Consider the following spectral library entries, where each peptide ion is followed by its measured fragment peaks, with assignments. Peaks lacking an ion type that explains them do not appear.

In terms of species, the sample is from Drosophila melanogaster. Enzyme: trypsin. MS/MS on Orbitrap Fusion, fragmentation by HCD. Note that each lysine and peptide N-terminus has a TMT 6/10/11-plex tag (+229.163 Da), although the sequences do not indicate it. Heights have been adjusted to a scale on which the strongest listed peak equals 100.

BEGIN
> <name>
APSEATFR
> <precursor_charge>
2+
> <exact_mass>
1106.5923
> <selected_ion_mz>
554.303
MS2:
120.081=28 <immonium F>|155.082=2 <int. AT-H2O>
157.097=2 <int. PS-CO>|157.108=2 <y1-H2O>
158.092=14 <y1-NH3>|167.082=2 <int. PS-H2O>
173.092=2 <int. AT>|175.119=56 <y1>
185.092=5 <int. PS>|221.128=10 <int. TF-CO>
230.170=100 <cleaved tag>|249.123=6 <int. TF>
273.212=56 <a1>|288.119=3 <int. SEA>
296.124=7 <int. PSE-H2O>|301.207=72 <b1>
305.161=22 <y2-NH3>|314.134=11 <int. PSE>
322.187=9 <y2>|385.172=13 <int. PSEA>
398.260=3 <b2>|404.203=2 <y7(2+)>
406.208=8 <y3-NH3>|423.235=5 <y3>
457.297=3 <a3>|467.282=4 <b3-H2O>
476.262=2 <y4-H2O>|477.246=3 <y4-NH3>
485.292=10 <b3>|486.219=6 <int. PSEAT>
494.272=40 <y4>|545.298=9 <prec-H2O(2+)>
586.340=13 <a4>|596.324=2 <b4-H2O>
614.335=59 <b4>|623.315=5 <y5>
633.287=3 <int. PSEATF>|657.377=10 <a5>
685.372=46 <b5>|710.347=11 <y6>
758.425=10 <a6>|768.409=16 <b6-H2O>
786.420=38 <b6>|789.389=6 <y7-H2O>
790.371=11 <y7-NH3>|807.400=100 <y7>
905.494=7 <a7>|915.479=3 <b7-H2O>
933.491=3 <b7>
END
Conf.: 99%

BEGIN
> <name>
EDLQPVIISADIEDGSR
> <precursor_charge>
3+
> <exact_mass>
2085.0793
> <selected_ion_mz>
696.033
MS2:
158.092=2 <y1-NH3>|159.076=1 <int. SA>
169.133=24 <int. PV-CO>|173.128=1 <int. IS-CO>
175.119=7 <y1>|183.113=1 <int. IS-H2O>
197.128=11 <int. PV>|199.180=3 <int. II-CO>
201.123=3 <int. IS>|227.175=1 <int. II>
229.118=1 <int. DL>|230.170=10 <cleaved tag>
262.150=1 <y2>|274.103=4 <int. SAD>
301.161=1 <y3-H2O>|302.145=2 <y3-NH3>
310.212=4 <int. PVI>|319.172=35 <y3>
325.186=1 <int. QPV>|359.212=3 <b1>
387.187=3 <int. ISAD>|417.172=3 <y4-NH3>
434.199=7 <y4>|474.239=32 <b2>
545.231=1 <y5-H2O>|546.214=1 <y5-NH3>
559.328=2 <a3>|563.241=6 <y5>
587.323=29 <b3>|676.325=21 <y6>
687.386=11 <a4>|698.351=1 <b4-NH3>
715.382=100 <b4>|791.352=11 <y7>
812.435=6 <b5>|862.389=11 <y8>
883.508=5 <a6>|894.476=2 <b6-NH3>
911.503=23 <b6>|931.412=2 <y9-H2O>
949.421=28 <y9>|996.591=1 <a7>
1024.587=6 <b7>|1044.494=1 <y10-H2O>
1062.505=16 <y10>|1175.589=11 <y11>
1176.592=12 <y11 M+1>|1371.710=1 <y13>
1372.713=2 <y13 M+1>
END
Conf.: 99%

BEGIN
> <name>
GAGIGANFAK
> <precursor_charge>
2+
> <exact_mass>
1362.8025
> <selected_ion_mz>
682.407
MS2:
120.081=3 <immonium F>|230.170=100 <cleaved tag>
243.108=3 <int. GAN>|259.196=7 <a1>
262.118=1 <int. NF>|287.191=24 <b1>
299.171=1 <int. AGIG>|330.233=24 <a2>
333.155=2 <int. ANF>|358.228=28 <b2>
359.249=1 <y1-NH3>|376.275=53 <y1>
387.255=5 <a3>|390.177=2 <int. GANF>
415.250=51 <b3>|447.312=34 <y2>
500.339=38 <a4>|528.334=38 <b4>
557.360=1 <a5>|585.355=29 <b5>
594.381=25 <y3>|628.398=13 <a6>
656.393=26 <b6>|673.404=8 <prec-H2O(2+)>
673.896=15 <prec-NH3(2+)>|691.397=5 <y4-NH3>
708.424=25 <y4>|742.441=7 <a7>
770.436=48 <b7>|779.461=14 <y5>
819.455=2 <y6-NH3>|836.483=54 <y6>
889.509=18 <a8>|917.504=29 <b8>
949.567=9 <y7>|960.546=5 <a9>
988.541=22 <b9>|1077.625=9 <y9>
END
Conf.: 99%

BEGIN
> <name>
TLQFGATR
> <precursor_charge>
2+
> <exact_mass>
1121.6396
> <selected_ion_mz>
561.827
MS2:
120.081=19 <immonium F>|158.092=20 <y1-NH3>
175.119=68 <y1>|230.170=100 <cleaved tag>
259.140=31 <y2-NH3>|276.134=5 <int. FGA>
276.166=7 <y2>|303.223=17 <a1>
330.177=7 <y3-NH3>|331.218=39 <b1>
387.198=6 <y4-NH3>|404.225=13 <y4>
416.307=9 <a2>|426.291=4 <b2-H2O>
444.302=35 <b2>|534.267=11 <y5-NH3>
544.365=11 <a3>|551.294=20 <y5>
552.823=31 <prec-H2O(2+)>|572.360=83 <b3>
662.325=7 <y6-NH3>|679.352=22 <y6>
691.434=11 <a4>|719.429=26 <b4>
759.422=5 <b5-NH3>|776.450=64 <b5>
792.436=40 <y7>|819.492=21 <a6>
847.487=44 <b6>|920.540=6 <a7>
948.534=9 <b7>
END
Conf.: 99%

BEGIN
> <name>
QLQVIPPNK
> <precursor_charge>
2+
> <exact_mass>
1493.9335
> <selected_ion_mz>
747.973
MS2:
230.170=50 <cleaved tag>|242.149=3 <int. LQ>
309.155=2 <int. PPN>|330.233=9 <a1>
341.218=3 <int. LQV>|342.715=1 <y4(2+)>
358.228=24 <b1>|376.275=20 <y1>
443.317=4 <a2>|471.312=14 <b2>
473.292=1 <y2-NH3>|490.318=5 <y2>
571.375=5 <a3>|582.344=1 <b3-NH3>
587.370=20 <y3>|599.370=46 <b3>
666.413=2 <y4-H2O>|667.396=3 <y4-NH3>
670.444=9 <a4>|681.412=2 <b4-NH3>
684.423=100 <y4>|698.439=46 <b4>
739.459=3 <prec-NH3(2+)>|783.528=4 <a5>
794.496=1 <b5-NH3>|797.507=9 <y5>
811.523=28 <b5>|896.577=2 <y6>
1024.634=1 <y7>|1137.720=1 <y8>
END
Conf.: 99%

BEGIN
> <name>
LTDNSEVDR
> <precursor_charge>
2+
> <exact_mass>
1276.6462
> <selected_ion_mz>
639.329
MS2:
157.108=2 <y1-H2O>|158.092=11 <y1-NH3>
175.119=100 <y1>|199.071=3 <int. TD-H2O>
202.082=3 <int. NS>|215.102=2 <int. VD>
217.082=4 <int. TD>|230.170=74 <cleaved tag>
273.119=19 <y2-NH3>|290.146=6 <y2>
313.114=2 <int. TDN-H2O>|315.259=21 <a1>
331.124=5 <int. TDN>|343.254=27 <b1>
372.187=6 <y3-NH3>|389.214=23 <y3>
416.306=2 <a2>|444.301=11 <b2>
518.256=3 <y4>|559.328=52 <b3>
605.288=7 <y5>|630.325=11 <prec-H2O(2+)>
645.376=2 <a4>|673.371=22 <b4>
701.321=3 <y6-H2O>|702.304=12 <y6-NH3>
719.332=63 <y6>|732.409=8 <a5>
742.393=10 <b5-H2O>|760.403=23 <b5>
817.330=2 <y7-NH3>|834.359=10 <y7>
861.451=15 <a6>|871.436=5 <b6-H2O>
872.418=4 <b6-NH3>|889.446=50 <b6>
917.397=2 <y8-H2O>|935.406=33 <y8>
960.520=3 <a7>|988.514=9 <b7>
1086.519=2 <b8-NH3>|1103.549=23 <b8>
END
Conf.: 99%